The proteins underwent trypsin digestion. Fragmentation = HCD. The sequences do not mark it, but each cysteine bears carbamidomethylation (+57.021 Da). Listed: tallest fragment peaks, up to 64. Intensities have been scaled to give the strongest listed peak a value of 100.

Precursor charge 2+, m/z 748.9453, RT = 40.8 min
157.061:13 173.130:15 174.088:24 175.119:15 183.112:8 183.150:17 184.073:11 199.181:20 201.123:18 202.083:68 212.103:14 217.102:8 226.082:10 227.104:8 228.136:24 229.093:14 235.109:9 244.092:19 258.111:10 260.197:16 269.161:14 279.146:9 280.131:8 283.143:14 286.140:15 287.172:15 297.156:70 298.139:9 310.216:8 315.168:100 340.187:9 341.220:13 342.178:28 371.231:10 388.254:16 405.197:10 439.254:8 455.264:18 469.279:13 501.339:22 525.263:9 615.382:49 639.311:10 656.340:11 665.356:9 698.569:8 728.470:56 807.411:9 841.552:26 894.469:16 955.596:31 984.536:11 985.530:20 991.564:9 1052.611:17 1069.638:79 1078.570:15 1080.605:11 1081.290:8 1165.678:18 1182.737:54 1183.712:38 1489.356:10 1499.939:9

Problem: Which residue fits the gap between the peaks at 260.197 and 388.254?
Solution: They sit 128.057 apart, and that matches glutamine (Q) (residue mass 128.059).

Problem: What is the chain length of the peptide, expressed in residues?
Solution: 13 residues long.

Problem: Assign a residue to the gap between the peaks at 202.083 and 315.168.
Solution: Gap of 113.085 observed, consistent with residue mass 113.084 for leucine or isoleucine (L/I).

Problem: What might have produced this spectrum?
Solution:
- NSIINNIINLQLK | near certain, 99%

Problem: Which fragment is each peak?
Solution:
| m/z | ion |
|---|---|
| 315.168 | b3 |
| 1069.638 | y9 |
| 297.156 | b3-H2O |
| 202.083 | b2 |
| 728.470 | y6 |
| 1182.737 | y10 |
| 615.382 | y5 |
| 955.596 | y8 |
| 342.178 | internal INN |
| 841.552 | y7 |
| 228.136 | internal IN |
| 174.088 | a2 |
| 501.339 | y4 |
| 455.264 | internal IINN |
| 201.123 | internal SI |
| 1052.611 | y9-NH3 |
| 260.197 | y2 |
| 388.254 | y3 |
| 173.130 | internal SI-CO |
| 287.172 | a3 |
| 229.093 | internal NN |
| 341.220 | internal IIN |
| 469.279 | internal INLQ |
| 184.073 | b2-H2O |
| 656.340 | b6 |
| 639.311 | b6-NH3 |
| 371.231 | y3-NH3 |
| 525.263 | b5-NH3 |
| 298.139 | b3-NH3 |
| 183.112 | internal SI-H2O |

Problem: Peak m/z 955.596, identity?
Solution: The ion at m/z 955.596 is y8, corresponding to the last 8 residues (NIINLQLK), charge 1+.